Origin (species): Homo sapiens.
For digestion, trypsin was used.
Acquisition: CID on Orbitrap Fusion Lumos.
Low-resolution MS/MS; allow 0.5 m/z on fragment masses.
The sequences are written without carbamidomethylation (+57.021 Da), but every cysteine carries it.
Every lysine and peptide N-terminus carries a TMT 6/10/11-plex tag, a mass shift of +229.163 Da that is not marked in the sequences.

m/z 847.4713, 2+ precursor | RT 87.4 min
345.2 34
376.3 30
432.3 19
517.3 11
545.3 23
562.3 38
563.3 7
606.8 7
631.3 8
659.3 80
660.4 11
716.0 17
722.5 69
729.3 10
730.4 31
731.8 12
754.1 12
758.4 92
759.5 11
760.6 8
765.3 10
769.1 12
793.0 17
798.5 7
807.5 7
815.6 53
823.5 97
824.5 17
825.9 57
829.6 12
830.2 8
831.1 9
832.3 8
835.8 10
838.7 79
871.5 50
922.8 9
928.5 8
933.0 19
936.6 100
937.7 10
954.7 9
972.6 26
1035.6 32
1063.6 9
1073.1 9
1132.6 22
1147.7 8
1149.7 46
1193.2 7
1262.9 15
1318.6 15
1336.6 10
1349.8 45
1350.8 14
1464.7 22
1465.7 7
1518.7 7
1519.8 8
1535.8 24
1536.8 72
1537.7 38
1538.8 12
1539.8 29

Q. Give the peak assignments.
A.
936.6,y5
823.5,y4
758.4,b5
659.3,b4
838.7,parent-H2O^2+
722.5,y3
871.5,b6
1149.7,y7
1349.8,y9
562.3,y2
345.2,b1
1035.6,y6
376.3,y1
972.6,b7
545.3,b3
1132.6,b8
432.3,b2
824.5,y4 isotope
1318.6,b9
1262.9,y8
1350.8,y9 isotope
660.4,b4 isotope
759.5,b5 isotope
517.3,a3
937.7,y5 isotope
631.3,a4
563.3,y2 isotope

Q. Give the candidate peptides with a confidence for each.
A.
* DSLNVLTCWK	near certain

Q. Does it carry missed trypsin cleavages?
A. Zero.

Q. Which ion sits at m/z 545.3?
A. The ion b3 accounts for m/z 545.3: the first 3 residues (DSL), charge 1+.

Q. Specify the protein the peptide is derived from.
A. Polyunsaturated fatty acid lipoxygenase ALOX15 (ALOX15, P16050), residues 189 to 198.

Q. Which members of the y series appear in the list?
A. y1, y2, y3, y4, y5, y6, y7, y8 and y9.